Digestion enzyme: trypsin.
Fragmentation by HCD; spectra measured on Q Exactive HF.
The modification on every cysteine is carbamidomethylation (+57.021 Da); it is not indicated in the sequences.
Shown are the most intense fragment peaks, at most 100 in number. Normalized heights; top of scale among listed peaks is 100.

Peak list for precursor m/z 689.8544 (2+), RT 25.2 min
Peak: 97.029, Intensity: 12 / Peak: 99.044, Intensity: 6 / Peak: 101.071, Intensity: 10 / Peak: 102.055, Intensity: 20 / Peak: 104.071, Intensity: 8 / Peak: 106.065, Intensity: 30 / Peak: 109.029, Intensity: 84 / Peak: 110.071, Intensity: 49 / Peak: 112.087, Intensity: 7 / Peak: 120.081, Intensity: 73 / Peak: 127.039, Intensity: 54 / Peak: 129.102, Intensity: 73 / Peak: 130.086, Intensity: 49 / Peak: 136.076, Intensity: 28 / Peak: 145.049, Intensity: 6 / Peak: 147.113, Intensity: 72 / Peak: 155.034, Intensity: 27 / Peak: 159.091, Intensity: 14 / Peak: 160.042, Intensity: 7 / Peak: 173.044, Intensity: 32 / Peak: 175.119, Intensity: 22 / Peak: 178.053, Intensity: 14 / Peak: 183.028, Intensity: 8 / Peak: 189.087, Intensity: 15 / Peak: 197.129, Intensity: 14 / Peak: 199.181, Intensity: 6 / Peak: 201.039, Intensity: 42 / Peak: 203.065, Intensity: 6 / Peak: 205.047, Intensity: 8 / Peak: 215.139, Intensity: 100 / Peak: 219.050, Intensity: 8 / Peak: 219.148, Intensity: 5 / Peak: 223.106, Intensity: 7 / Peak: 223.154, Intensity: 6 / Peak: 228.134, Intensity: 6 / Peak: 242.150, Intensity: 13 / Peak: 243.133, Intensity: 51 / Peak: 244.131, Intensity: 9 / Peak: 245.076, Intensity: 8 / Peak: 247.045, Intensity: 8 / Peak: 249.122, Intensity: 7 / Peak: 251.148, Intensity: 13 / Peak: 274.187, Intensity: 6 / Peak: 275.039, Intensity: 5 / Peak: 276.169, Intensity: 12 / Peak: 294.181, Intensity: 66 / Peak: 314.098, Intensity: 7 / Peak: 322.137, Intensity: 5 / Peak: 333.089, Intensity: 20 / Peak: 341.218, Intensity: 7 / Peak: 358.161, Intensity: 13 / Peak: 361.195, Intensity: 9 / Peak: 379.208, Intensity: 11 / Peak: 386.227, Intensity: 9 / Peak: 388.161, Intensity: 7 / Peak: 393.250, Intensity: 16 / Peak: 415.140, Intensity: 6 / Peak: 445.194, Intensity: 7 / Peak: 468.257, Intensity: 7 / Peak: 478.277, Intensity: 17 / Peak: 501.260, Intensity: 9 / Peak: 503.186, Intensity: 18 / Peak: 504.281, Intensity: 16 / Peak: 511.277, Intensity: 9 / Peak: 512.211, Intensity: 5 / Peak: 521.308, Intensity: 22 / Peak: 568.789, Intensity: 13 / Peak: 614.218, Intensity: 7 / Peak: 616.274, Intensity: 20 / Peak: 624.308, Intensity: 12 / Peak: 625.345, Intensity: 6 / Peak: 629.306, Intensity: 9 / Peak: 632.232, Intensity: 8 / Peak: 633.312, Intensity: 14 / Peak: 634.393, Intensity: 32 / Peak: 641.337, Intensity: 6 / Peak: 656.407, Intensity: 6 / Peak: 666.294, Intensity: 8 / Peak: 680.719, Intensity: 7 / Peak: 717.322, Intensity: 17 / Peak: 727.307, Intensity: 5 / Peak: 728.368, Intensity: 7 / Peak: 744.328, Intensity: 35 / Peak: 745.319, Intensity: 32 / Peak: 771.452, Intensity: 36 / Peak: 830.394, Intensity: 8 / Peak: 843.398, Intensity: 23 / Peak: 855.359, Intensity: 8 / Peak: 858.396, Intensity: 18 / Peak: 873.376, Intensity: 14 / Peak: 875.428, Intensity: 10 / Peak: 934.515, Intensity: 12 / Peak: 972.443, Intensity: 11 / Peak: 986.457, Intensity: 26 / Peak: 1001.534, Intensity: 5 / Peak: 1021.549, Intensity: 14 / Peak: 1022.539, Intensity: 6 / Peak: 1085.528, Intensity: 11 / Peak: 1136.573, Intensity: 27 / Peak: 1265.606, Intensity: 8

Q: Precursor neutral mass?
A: First m/z − 1.00728, then × 2: 1377.694 Da.

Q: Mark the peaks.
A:
147.113 → y(1) +K
294.181 → y(2) +F
393.250 → y(3) +V
521.308 → y(4) +Q
634.393 → y(5) +L
771.452 → y(6) +H
386.227 → y(6)^2
934.515 → y(7) +Y
1021.549 → y(8) +S
511.277 → y(8)^2
1136.573 → y(9) +D
568.789 → y(9)^2
1265.606 → y(10) +E
633.312 → y(10)^2
243.133 → b(2) +LE
358.161 → b(3) +D
445.194 → b(4) +S
745.319 → b(6) +YH
858.396 → b(7) +L
986.457 → b(8) +Q
1085.528 → b(9) +V
129.102 → y(1)-18
130.086 → y(1)-17
276.169 → y(2)-18
504.281 → y(4)-17
624.308 → y(10)-18^2
727.307 → b(6)-18
215.139 → a(2)
717.322 → a(6)
203.065 → int(DS)
223.154 → int(HL-28)
228.134 → int(QV)
242.150 → int(LQ)
245.076 → int(ED)
251.148 → int(HL)
341.218 → int(LQV)
379.208 → int(HLQ)
388.161 → int(SYH)
478.277 → int(HLQV)
503.186 → int(DSYH)
101.071 → imm(Q)
102.055 → imm(E)
110.071 → imm(H)
120.081 → imm(F)
136.076 → imm(Y)

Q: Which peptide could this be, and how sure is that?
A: LEDSYHLQVFK (almost certain, 99%)